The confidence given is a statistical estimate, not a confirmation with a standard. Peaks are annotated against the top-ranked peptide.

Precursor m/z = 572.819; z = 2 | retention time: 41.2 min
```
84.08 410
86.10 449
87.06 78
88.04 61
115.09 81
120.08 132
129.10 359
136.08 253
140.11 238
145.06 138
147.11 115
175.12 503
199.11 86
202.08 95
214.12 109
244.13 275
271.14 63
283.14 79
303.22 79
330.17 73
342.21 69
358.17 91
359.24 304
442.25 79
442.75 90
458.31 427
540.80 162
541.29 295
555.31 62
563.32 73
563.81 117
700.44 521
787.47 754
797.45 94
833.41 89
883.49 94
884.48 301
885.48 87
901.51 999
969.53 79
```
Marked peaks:
ion	m/z
immonium L/I	86.10
immonium N	87.06
b2	145.06
y1	175.12
internal NS	202.08
internal VN	214.12
b3	244.13
internal GVN	271.14
y2-NH3	342.21
b4	358.17
y2	359.24
y7-H2O(2+)	442.25
y7-NH3(2+)	442.75
y3	458.31
precursor-H2O(2+)	563.81
y5	700.44
y6	787.47
y7-H2O	883.49
y7-NH3	884.48
y7	901.51
Best hit: SGVNSELVK[Propionyl]R - highly likely
Modifications: propionylation on K9
Molecular formula: C48H85N15O17
Calculated mass: 1143.6248 Da
Intensity explained: 66%
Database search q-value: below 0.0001
Protein: Protein DEK (DEK, P35659)
Location: 169-178
Precursor neutral mass: 1143.623 Da

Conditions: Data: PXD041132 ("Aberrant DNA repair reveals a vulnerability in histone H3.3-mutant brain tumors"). Sample source (organism): Homo sapiens. Experimental condition: strain: U2OS; material: cells (histone gel bands from total extract). The digesting enzyme was trypsin. Fragmentation was carried out by HCD, with Q Exactive HF as the instrument.